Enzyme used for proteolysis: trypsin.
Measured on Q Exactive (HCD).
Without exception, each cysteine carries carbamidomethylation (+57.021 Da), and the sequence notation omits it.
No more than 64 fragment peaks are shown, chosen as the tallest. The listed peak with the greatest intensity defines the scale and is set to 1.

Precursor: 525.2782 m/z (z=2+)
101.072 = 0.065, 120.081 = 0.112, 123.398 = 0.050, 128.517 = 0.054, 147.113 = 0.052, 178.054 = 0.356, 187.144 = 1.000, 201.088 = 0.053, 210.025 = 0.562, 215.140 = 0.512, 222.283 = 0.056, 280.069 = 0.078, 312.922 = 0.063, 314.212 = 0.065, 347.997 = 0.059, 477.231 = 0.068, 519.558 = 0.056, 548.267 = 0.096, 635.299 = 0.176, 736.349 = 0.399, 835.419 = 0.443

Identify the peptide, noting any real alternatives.
TLVTSAENSK
Reliability: 0.99
Next best: none

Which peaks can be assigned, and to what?
y1 = 147.113; y4 = 477.231; y5 = 548.267; y6 = 635.299; y7 = 736.349; y8 = 835.419; b2 = 215.140; b3 = 314.212; a2 = 187.144; internal AE = 201.088

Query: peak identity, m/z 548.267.
For m/z 548.267, the assignment is y5: the last 5 residues (AENSK), charge 1+.

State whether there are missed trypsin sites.
Missed cleavages: none.

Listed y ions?
y1, y4, y5, y6, y7 and y8.